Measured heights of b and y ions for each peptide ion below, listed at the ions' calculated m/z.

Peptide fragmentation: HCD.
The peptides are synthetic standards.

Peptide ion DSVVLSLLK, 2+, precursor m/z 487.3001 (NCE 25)
672.465 ... 999 (y6)
573.397 ... 529 (y5)
771.534 ... 330 (y7)
302.135 ... 220 (b3)
203.066 ... 200 (b2)
460.313 ... 170 (y4)
386.271 ... 110 (y7++)
401.203 ... 90 (b4)
147.113 ... 50 (y1)
260.197 ... 40 (y2)
336.736 ... 20 (y6++)
373.281 ... 20 (y3)
514.287 ... 20 (b5)
429.787 ... 10 (y8++)

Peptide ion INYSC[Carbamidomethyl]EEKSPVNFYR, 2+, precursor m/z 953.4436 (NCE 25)
882.447 ... 999 (y7)
795.415 ... 879 (y6)
839.880 ... 689 (y13++)
1010.542 ... 450 (y8)
1111.472 ... 400 (b9)
228.134 ... 350 (b2)
758.348 ... 340 (y12++)
896.902 ... 340 (y14++)
1139.584 ... 290 (y9)
1428.658 ... 240 (y11)
714.832 ... 200 (y11++)
1024.440 ... 200 (b8)
599.294 ... 180 (y4)
1268.627 ... 180 (y10)
896.345 ... 170 (b7)
1515.690 ... 170 (y12)
175.119 ... 150 (y1)
391.198 ... 150 (b3)
767.303 ... 120 (b6)
338.182 ... 110 (y2)
485.251 ... 110 (y3)
1307.594 ... 80 (b11)
1678.753 ... 80 (y13)
478.230 ... 70 (b4)
1421.637 ... 70 (b12)
638.260 ... 30 (b5)

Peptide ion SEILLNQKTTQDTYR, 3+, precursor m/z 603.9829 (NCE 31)
217.082 ... 999 (b2)
740.891 ... 929 (y12++)
684.349 ... 859 (y11++)
627.807 ... 619 (y10++)
884.411 ... 589 (y7)
797.433 ... 579 (y13++)
330.166 ... 490 (b3)
439.230 ... 320 (y3)
783.363 ... 290 (y6)
1012.506 ... 220 (y8)
554.257 ... 210 (y4)
175.119 ... 170 (y1)
682.315 ... 140 (y5)
443.250 ... 130 (b4)
506.757 ... 120 (y8++)
798.436 ... 110 (b7)
570.786 ... 90 (y9++)
1140.564 ... 70 (y9)
1254.607 ... 70 (y10)
338.182 ... 30 (y2)
818.415 ... 30 (b14++)
736.883 ... 20 (b13++)

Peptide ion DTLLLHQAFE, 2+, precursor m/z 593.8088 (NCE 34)
148.060 ... 999 (y1)
295.129 ... 629 (y2)
217.082 ... 509 (b2)
892.489 ... 260 (b8)
330.166 ... 160 (b3)
821.452 ... 130 (b7)
631.283 ... 120 (y5)
443.250 ... 110 (b4)
857.452 ... 110 (y7)
744.367 ... 100 (y6)
693.393 ... 70 (b6)
494.225 ... 50 (y4)
970.536 ... 50 (y8)
411.229 ... 30 (b7++)
446.748 ... 30 (b8++)
556.334 ... 30 (b5)
366.166 ... 10 (y3)
1039.557 ... 10 (b9)

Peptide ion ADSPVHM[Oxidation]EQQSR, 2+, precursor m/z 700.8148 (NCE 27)
607.783 ... 999 (y10++)
564.267 ... 400 (y9++)
466.206 ... 200 (y7++)
931.405 ... 160 (y7)
794.346 ... 120 (y6)
607.283 ... 90 (b6)
647.311 ... 70 (y5)
470.225 ... 50 (b5)
518.268 ... 50 (y4)
665.296 ... 40 (y11++)
262.151 ... 30 (y2)
274.103 ... 30 (b3)
371.156 ... 30 (b4)
390.210 ... 30 (y3)
754.319 ... 30 (b7)
883.361 ... 30 (b8)
175.119 ... 20 (y1)
187.071 ... 20 (b2)
515.740 ... 20 (y8++)
1011.420 ... 20 (b9)
1030.474 ... 20 (y8)
1127.526 ... 20 (y9)
1139.479 ... 10 (b10)

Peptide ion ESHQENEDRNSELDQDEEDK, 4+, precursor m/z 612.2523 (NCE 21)
728.290 ... 999 (b12++)
635.252 ... 476 (y5)
784.832 ... 380 (b13++)
842.346 ... 333 (b14++)
878.337 ... 333 (y7)
763.310 ... 285 (y6)
561.900 ... 238 (b14+++)
439.672 ... 190 (y7++)
382.159 ... 143 (y6++)
485.863 ... 143 (b12+++)
496.214 ... 143 (y8++)
520.225 ... 143 (y4)
663.769 ... 95 (b11++)
725.285 ... 95 (b6)
318.130 ... 48 (y5++)
391.182 ... 48 (y3)
991.421 ... 48 (y8)

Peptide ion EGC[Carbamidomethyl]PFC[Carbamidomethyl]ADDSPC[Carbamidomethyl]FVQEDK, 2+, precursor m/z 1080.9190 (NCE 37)
618.309 ... 999 (y5)
1022.461 ... 980 (y8)
347.102 ... 960 (b3)
519.241 ... 672 (y4)
591.223 ... 672 (b5)
262.140 ... 596 (y2)
1109.493 ... 557 (y9)
765.378 ... 442 (y6)
147.113 ... 423 (y1)
391.182 ... 384 (y3)
1339.547 ... 250 (y11)
925.408 ... 192 (y7)
1224.520 ... 173 (y10)
1410.584 ... 173 (y12)

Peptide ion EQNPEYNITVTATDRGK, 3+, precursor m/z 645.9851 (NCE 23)
782.902 ... 999 (y14++)
839.923 ... 370 (y15++)
258.108 ... 140 (b2)
669.854 ... 140 (y12++)
734.376 ... 70 (y13++)
748.395 ... 60 (y7)
372.151 ... 50 (b3)
588.323 ... 50 (y11++)
948.511 ... 40 (y9)
647.347 ... 30 (y6)
147.113 ... 20 (y1)
360.235 ... 20 (y3)
374.701 ... 20 (y7++)
474.759 ... 20 (y9++)
475.262 ... 20 (y4)
531.301 ... 20 (y10++)
576.310 ... 20 (y5)
847.463 ... 20 (y8)
875.353 ... 10 (b7)